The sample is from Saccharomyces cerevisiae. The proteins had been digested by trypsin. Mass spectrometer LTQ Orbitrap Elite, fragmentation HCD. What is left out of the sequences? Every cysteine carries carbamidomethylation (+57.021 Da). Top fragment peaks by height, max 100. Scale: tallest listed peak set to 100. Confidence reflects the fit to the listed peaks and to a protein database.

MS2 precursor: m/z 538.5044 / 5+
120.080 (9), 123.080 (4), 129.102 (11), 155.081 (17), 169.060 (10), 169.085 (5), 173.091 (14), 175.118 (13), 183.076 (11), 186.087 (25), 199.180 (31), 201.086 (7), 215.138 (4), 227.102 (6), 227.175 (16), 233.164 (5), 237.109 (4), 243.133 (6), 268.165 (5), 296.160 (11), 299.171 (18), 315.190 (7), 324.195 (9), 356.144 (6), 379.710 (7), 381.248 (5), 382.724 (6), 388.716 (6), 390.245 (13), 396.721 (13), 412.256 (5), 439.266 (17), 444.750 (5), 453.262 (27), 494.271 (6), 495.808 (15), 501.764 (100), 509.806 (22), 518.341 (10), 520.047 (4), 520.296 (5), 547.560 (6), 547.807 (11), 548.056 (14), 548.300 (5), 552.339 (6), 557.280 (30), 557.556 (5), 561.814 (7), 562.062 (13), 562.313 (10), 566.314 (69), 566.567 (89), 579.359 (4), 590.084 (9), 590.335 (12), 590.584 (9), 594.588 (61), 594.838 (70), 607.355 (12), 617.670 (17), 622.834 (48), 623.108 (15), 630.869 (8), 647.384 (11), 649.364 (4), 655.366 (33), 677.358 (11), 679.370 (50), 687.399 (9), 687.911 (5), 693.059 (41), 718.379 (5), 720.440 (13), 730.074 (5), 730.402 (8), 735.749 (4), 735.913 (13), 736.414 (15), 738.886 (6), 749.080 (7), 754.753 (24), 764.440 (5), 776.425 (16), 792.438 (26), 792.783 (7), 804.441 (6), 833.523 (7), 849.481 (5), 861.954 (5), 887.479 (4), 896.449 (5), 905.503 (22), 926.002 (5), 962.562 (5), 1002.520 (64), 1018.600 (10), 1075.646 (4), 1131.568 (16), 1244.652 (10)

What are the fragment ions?
175.118 [y(1) +R], 390.245 [y(3) +SK], 518.341 [y(4) +K], 647.384 [y(5) +E], 324.195 [y(5) 2+], 776.425 [y(6) +E], 388.716 [y(6) 2+], 1002.520 [y(8) +PE], 501.764 [y(8) 2+], 1131.568 [y(9) +E], 1244.652 [y(10) +I], 622.834 [y(10) 2+], 679.370 [y(11) 2+ +I], 735.913 [y(12) 2+ +L], 804.441 [y(13) 2+ +H], 861.954 [y(14) 2+ +D], 926.002 [y(15) 2+ +K], 617.670 [y(15) 3+], 655.366 [y(16) 3+ +L], 693.059 [y(17) 3+ +L], 735.749 [y(18) 3+ +Q], 754.753 [y(19) 3+ +G], 201.086 [b(2) +EA], 315.190 [y(5)-H2O 2+], 379.710 [y(6)-H2O 2+], 557.280 [y(9)-H2O 2+], 183.076 [b(2)-H2O], 296.160 [b(3)-H2O], 173.091 [a(2)], 186.087 [internal GQ], 199.180 [internal LL-CO], 215.138 [internal IE-CO], 227.102 [internal EP], 227.175 [internal LL], 243.133 [internal IE], 299.171 [internal LGQ], 356.144 [internal EPE], 412.256 [internal LLGQ], 494.271 [internal LKDH], 736.414 [y(12) 2+ isotope]

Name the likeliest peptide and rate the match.
- EALLGQLLKDHLIIEPEEEKSKR (0.99)